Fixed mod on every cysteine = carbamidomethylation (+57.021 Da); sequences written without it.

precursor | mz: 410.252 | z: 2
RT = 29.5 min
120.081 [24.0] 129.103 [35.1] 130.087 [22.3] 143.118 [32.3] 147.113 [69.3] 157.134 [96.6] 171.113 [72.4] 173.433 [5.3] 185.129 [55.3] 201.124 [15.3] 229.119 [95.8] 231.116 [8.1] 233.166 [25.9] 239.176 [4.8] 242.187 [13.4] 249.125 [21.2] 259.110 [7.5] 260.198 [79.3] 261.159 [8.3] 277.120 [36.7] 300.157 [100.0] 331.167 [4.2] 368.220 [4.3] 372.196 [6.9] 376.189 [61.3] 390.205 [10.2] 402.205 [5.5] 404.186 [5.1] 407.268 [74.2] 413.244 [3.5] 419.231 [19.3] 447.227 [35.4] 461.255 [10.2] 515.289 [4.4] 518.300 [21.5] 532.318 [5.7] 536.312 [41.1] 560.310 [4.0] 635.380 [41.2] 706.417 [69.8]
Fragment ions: 147.11 y1 +K; 260.20 y2 +L; 407.27 y3 +F; 536.31 y4 +E; 635.38 y5 +V; 706.42 y6 +A; 185.13 b2 +IA; 413.24 b4 +VE; 560.31 b5 +F; 129.10 y1-H2O; 130.09 y1-NH3; 242.19 y2-H2O; 518.30 y4-H2O; 157.13 a2; 532.32 a5; 143.12 int. AV-CO; 171.11 int. AV; 201.12 int. VE-CO; 229.12 int. VE; 233.17 int. FL-CO; 249.13 int. EF-CO; 259.11 int. EF-H2O; 261.16 int. FL; 277.12 int. EF; 300.16 int. AVE; 372.20 int. EFL-H2O; 376.19 int. VEF; 390.21 int. EFL; 447.23 int. AVEF; 120.08 immonium F
Match: IAVEFLK, probability 99%
Modifications: none; Formula: C40H66N8O10; Calculated mass: 818.4902 Da; From protein: Galactokinase (galK, Q8RHD0); Species: Fusobacterium nucleatum

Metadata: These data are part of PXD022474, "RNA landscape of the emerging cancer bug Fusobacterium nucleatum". The sample derives from Fusobacterium nucleatum subsp. nucleatum ATCC 23726. Sample conditions: strain: ATCC 23726. Digestion protease: trypsin. Instrument: Orbitrap Fusion, HCD.